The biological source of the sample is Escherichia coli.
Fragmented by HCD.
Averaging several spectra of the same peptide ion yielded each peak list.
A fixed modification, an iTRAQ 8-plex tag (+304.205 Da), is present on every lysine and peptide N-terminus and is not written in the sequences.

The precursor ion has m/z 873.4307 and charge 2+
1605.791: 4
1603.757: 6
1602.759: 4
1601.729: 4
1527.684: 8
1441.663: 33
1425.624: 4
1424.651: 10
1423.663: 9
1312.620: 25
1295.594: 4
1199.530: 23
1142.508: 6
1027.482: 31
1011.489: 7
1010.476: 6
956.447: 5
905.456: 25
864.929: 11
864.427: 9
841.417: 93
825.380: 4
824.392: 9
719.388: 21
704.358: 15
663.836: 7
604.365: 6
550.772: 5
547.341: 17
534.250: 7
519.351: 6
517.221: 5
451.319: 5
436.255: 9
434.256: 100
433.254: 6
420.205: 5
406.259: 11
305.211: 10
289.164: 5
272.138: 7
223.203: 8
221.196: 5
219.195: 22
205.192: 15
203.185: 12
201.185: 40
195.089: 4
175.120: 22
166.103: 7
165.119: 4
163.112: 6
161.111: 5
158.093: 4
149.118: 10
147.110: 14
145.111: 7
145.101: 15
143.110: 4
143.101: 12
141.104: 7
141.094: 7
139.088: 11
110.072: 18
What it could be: {"EIGDADHGLNMNR": "99%"}
Molecular formula: C64[13C]7H116N23[15N]O25S
Matched intensity: 60%
Bonds covered: 11 of 12
Peak assignments:
| m/z | ion |
|---|---|
| 434.256 | b1 |
| 841.417 | y7 |
| 1027.482 | y9 |
| 1312.620 | y12 |
| 905.456 | b6 |
| 1199.530 | y11 |
| 175.120 | y1 |
| 719.388 | b4 |
| 110.072 | immonium H |
| 547.341 | b2 |
| 704.358 | y6 |
| 864.929 | p-NH3++ |
| 406.259 | a1 |
| 305.211 | intact tag |
| 824.392 | y7-NH3 |
| 864.427 | p-H2O++ |
| 663.836 | b10++ |
| 534.250 | y4 |
| 272.138 | y2-NH3 |
| 604.365 | b3 |
| 519.351 | a2 |
| 1142.508 | y10 |
| 956.447 | y8 |
| 420.205 | y3 |
| 289.164 | y2 |
| 517.221 | y4-NH3 |
| 1295.594 | y12-NH3 |
| 195.089 | internal-HG |
| 158.093 | y1-NH3 |